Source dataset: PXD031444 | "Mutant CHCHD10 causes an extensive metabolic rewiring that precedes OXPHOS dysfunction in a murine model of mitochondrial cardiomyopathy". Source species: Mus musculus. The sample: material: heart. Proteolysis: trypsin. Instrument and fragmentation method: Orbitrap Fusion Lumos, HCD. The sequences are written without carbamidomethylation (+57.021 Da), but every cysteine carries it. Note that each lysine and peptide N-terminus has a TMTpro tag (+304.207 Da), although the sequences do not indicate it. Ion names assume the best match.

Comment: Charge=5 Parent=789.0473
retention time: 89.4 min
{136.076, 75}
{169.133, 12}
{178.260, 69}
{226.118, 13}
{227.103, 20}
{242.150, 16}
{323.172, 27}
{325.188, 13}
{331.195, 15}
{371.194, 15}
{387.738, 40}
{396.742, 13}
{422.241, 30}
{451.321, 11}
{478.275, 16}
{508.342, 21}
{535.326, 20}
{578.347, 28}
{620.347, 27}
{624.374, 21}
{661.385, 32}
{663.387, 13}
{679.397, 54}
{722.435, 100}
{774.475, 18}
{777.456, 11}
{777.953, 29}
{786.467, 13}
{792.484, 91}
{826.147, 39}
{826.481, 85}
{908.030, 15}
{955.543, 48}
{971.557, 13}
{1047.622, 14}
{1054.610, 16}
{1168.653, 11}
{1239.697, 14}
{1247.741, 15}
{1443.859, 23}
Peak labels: 1047.62 (y7) | 1247.74 (y9) | 624.37 (y9++) | 1443.86 (y11) | 722.44 (y11++) | 786.47 (y12++) | 971.56 (y15++) | 826.15 (y20+++) | 578.35 (b3) | 679.40 (b4) | 792.48 (b5) | 955.54 (b6) | 1054.61 (b7) | 1168.65 (b8) | 1239.70 (b9) | 777.46 (y12-H2O++) | 777.95 (y12-NH3++) | 661.39 (b4-H2O) | 774.48 (b5-H2O) | 226.12 (int(PQ)) | 227.10 (int(PE)) | 242.15 (int(LQ)) | 323.17 (int(PPQ)) | 325.19 (int(PQV)) | 371.19 (int(LQE)) | 422.24 (int(PPQV)) | 535.33 (int(PPQVL)) | 663.39 (int(PPQVLQ)) | 136.08 (imm. Y) | 826.48 (y20+++ 13C)
Proposed peptide: SSVTLYVNAPEPPQVLQELQPVTVQSGKPAR
Match confidence: 90%
Close rivals: none found
PTMs: only the fixed ones; Matched intensity: 79%; Bonds covered: 13 of 30; Protein match: Titin (Ttn, A2ASS6); Protein's organism: Mus musculus; Neutral mass: 3940.200 Da; Order not shown by the fragments: S1-V3, P10-E11, P12-L16, Q17-L19, P21-V22, T23-V24, Q25-R31